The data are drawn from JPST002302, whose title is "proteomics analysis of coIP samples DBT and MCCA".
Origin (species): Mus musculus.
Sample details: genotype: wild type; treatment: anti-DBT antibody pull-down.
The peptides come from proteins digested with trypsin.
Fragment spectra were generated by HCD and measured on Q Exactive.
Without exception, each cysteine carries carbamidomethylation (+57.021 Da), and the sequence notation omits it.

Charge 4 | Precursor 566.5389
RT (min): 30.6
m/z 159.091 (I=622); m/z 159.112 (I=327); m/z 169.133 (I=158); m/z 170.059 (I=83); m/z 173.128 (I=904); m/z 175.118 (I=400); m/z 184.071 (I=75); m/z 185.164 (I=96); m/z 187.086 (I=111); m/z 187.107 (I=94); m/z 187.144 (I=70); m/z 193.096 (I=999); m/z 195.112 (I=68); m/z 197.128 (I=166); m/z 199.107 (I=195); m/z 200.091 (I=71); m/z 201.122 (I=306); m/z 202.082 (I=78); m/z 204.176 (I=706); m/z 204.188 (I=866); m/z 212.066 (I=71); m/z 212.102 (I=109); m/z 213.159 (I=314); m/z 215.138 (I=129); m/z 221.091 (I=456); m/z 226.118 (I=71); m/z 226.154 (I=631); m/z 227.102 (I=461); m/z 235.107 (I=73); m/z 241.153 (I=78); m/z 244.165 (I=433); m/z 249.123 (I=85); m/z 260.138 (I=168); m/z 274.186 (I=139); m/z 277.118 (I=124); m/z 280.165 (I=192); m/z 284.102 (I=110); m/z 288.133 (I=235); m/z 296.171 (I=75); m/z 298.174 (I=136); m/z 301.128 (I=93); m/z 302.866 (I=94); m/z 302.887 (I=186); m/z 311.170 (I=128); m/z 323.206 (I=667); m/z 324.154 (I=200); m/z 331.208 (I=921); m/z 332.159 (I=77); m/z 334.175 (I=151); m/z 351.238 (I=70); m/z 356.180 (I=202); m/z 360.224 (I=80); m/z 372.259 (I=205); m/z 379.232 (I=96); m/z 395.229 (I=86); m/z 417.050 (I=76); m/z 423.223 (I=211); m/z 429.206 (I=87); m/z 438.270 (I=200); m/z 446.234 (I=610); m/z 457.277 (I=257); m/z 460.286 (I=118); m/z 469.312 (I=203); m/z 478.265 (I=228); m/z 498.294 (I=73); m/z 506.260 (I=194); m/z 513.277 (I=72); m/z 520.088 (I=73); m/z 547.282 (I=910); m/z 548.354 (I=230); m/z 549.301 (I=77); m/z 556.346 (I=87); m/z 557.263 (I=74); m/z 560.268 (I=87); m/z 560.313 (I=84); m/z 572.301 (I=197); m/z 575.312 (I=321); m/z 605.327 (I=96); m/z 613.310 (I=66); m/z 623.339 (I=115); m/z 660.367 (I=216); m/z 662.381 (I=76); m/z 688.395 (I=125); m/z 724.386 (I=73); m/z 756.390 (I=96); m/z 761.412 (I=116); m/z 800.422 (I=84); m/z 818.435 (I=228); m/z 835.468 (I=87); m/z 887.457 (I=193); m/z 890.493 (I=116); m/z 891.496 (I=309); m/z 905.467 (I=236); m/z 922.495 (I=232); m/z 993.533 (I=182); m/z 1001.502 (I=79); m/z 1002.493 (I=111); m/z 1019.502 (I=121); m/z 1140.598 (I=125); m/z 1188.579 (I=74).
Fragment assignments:
mz,ion
193.096,a2
331.208,y3
547.282,y5
159.091,imm. W
446.234,y4
221.091,b2
175.118,y1
905.467,y9
818.435,y8
660.367,y6
423.223,internal PEPV
324.154,internal PEP
887.457,y9-H2O
280.165,internal PVT-H2O
334.175,b3
274.186,y2
298.174,internal PVT
1019.502,y10
761.412,y7
623.339,internal PEPVTV
756.390,b7
560.268,b5
429.206,y4-NH3
800.422,y8-H2O
1001.502,y10-H2O
498.294,internal PVTVT
Call: GYLPEPVTVTWNSGTLTN(+0.98)GVR with an M+1 precursor
Estimated confidence: highly likely
Alternatives: nothing close
Modified residues: deamidation on N18
Chemical formula: C101H156N26O33
Calculated mass: 2261.1328 Da
Bond coverage: 14 of 20
Neutral mass: 2262.126 Da (M+1 peak)